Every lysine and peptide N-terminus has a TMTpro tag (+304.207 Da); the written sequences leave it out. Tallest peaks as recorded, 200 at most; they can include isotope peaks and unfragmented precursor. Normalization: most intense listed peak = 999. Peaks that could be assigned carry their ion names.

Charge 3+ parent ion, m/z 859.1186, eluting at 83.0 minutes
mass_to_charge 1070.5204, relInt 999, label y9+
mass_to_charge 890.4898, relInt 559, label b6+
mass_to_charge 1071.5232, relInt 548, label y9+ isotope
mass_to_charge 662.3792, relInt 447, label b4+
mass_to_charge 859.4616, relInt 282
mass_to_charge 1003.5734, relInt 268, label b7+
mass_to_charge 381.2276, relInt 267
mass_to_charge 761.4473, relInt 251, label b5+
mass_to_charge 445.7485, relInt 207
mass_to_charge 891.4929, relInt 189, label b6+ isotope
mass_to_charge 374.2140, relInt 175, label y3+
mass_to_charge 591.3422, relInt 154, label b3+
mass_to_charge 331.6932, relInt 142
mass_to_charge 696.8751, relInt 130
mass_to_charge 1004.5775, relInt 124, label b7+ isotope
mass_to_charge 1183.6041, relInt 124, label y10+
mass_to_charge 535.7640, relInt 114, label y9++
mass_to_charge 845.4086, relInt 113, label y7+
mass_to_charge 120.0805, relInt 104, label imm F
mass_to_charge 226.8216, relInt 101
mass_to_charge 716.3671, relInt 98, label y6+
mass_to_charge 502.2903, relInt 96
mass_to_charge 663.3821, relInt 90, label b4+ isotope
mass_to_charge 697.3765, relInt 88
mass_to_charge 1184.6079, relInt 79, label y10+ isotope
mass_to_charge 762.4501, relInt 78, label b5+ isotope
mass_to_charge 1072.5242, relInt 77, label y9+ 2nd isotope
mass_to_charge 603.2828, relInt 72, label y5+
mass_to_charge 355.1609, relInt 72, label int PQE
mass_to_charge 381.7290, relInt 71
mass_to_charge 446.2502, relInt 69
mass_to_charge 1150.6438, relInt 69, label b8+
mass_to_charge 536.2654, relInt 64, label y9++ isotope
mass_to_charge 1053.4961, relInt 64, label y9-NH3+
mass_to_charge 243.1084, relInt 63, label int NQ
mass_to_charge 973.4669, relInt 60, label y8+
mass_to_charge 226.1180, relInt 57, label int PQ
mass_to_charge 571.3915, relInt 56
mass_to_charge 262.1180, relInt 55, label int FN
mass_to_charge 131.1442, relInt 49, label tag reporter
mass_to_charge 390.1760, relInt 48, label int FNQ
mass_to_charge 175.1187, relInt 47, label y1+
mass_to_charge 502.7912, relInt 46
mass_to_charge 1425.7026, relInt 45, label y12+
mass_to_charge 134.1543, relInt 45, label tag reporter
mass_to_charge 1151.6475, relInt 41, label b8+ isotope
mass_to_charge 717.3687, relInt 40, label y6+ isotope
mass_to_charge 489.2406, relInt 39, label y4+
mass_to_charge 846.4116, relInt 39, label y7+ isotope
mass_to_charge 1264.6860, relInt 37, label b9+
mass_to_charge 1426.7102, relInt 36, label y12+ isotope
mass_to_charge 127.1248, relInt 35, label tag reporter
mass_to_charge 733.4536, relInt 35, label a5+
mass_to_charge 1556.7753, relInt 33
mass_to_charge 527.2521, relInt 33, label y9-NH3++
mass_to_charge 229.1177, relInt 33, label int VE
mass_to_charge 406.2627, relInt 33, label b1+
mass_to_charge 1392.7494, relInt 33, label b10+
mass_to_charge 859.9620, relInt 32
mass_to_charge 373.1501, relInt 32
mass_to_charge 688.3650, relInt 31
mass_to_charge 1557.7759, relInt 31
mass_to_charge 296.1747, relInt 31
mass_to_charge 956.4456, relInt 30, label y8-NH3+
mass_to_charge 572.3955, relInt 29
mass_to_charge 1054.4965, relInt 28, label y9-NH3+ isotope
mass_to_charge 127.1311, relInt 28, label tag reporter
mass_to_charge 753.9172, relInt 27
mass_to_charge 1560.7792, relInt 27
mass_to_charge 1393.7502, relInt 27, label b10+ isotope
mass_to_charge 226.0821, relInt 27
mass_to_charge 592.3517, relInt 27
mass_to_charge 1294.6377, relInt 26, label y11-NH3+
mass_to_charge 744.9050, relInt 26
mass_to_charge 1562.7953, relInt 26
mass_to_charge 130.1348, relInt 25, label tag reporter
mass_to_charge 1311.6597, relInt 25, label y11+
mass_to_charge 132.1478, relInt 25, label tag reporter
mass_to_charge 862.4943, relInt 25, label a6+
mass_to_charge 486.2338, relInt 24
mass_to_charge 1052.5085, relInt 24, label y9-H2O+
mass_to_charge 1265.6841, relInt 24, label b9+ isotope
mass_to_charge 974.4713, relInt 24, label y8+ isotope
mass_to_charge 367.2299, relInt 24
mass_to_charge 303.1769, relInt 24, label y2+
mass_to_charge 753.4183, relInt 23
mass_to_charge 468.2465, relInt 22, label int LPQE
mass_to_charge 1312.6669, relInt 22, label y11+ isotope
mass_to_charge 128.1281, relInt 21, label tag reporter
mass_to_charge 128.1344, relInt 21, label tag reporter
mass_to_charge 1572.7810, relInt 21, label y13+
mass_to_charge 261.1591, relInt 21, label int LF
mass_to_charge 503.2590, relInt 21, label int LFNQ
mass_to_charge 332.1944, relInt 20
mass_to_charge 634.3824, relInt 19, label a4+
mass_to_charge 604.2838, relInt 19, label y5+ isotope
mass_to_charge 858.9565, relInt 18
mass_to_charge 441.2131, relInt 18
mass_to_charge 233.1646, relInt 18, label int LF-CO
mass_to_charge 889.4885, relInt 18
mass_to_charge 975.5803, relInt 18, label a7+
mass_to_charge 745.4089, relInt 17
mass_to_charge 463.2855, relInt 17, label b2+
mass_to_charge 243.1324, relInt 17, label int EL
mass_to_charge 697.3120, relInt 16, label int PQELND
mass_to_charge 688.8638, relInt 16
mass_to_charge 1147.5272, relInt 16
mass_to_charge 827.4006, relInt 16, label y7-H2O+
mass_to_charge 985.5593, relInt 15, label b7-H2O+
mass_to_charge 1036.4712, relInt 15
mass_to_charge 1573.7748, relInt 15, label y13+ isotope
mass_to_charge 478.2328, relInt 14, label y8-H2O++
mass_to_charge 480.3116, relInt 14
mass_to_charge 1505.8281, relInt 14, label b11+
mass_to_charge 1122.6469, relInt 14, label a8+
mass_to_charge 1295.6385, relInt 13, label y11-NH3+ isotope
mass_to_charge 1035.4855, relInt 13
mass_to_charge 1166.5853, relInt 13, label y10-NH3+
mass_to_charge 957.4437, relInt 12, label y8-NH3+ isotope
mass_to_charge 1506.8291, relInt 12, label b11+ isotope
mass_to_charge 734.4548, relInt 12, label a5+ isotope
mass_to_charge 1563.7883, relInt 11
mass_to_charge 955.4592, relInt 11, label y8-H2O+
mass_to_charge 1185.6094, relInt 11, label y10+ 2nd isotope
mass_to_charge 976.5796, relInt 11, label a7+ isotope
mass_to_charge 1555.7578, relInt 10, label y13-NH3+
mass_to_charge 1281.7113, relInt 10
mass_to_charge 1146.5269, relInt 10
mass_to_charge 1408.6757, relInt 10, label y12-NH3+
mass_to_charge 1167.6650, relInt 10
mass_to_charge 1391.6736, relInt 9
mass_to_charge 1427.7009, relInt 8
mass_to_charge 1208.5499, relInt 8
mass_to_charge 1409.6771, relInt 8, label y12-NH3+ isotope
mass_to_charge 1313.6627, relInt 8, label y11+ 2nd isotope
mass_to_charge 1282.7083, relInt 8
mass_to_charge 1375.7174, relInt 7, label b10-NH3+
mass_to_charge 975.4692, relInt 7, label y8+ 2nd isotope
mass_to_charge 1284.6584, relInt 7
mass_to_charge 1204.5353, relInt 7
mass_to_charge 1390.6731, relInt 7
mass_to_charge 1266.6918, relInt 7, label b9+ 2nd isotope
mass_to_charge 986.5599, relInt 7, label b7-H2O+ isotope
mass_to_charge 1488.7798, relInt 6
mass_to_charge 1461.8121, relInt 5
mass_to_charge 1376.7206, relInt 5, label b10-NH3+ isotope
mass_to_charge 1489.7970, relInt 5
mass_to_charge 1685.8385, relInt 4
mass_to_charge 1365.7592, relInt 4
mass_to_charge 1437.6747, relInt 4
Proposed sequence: TGQAVELFNQLPQELNDAQR (99%)
PTMs: only the fixed ones | Chemical formula: C105[13C]7H180N30[15N]2O37 | Calculated monoisotopic mass: 2574.3363 Da | Precursor mass error: -0.9 ppm | Intensity explained: 75% | Backbone bonds with an ion: 19 of 19 | Observed mass: 2574.334 Da

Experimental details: The enzyme used for digestion was trypsin. Which instrument? Orbitrap Fusion Lumos.